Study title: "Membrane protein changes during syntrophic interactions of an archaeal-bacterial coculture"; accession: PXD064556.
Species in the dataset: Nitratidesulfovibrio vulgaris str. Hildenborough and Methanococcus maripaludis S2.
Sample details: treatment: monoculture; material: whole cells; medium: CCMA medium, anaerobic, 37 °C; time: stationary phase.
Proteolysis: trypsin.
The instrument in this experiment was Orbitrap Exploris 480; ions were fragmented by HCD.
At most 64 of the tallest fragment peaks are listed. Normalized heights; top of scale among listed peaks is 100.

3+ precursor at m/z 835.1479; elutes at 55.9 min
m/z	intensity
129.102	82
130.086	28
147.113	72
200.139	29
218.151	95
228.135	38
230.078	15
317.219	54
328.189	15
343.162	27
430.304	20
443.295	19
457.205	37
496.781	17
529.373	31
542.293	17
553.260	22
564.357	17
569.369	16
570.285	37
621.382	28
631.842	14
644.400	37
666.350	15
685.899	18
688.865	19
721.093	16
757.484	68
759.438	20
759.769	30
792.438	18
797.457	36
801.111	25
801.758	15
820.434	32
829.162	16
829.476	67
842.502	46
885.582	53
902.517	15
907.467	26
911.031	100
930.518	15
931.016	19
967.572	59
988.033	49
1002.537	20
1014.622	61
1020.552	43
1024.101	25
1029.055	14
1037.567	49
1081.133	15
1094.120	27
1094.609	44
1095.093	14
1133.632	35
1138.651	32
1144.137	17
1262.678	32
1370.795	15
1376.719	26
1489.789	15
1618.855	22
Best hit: LNDNLLHSIIENLEKLDVIVAK, 99%
Precursor error: +6.4 ppm
Bonds covered: 20 of 21
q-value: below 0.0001
Protein: Amino acid-binding ACT (MMP1701, Q6LWK8)
Position in protein: 54-75
Protein's organism: Methanococcus maripaludis
Measured neutral mass: 2502.422 Da
Stretches of unproven order: L1-N2
Assigned peaks: 911.03: y16++, 218.15: y2+, 129.10: y1-H2O+, 147.11: y1+, 757.48: y7+, 829.48: precursor-NH3+++, 1014.62: y9+, 967.57: y17++, 317.22: y3+, 885.58: y8+, 1037.57: b18++, 988.03: b17++, 842.50: y15++, 1020.55: b9+, 228.14: b2+, 644.40: y6+, 457.21: b4+, 570.29: b5+, 1133.63: b10+, 1262.68: b11+, 820.43: b7+, 1138.65: y20++, 529.37: y5+, 759.77: y20+++ 13C, 200.14: a2+, 621.38: y11++, 130.09: y1-NH3+, 343.16: b3+, 907.47: b8+, 1376.72: b12+, 1618.86: b14+, 553.26: b5-NH3+, 1002.54: b9-H2O+, 430.30: y4+, 759.44: y20+++, 443.30: y8++, 931.02: b16++ 13C, 688.87: b12++, 685.90: y12++, 792.44: a7+, 564.36: y10++, 542.29: a5+, 721.09: y19+++, 1370.80: y12+, 902.52: y16-NH3++, 666.35: b6-NH3+, 230.08: internal ND, 1081.13: y19++, 930.52: b16++, 328.19: internal LDV, 1029.06: b18-NH3++, 631.84: b11++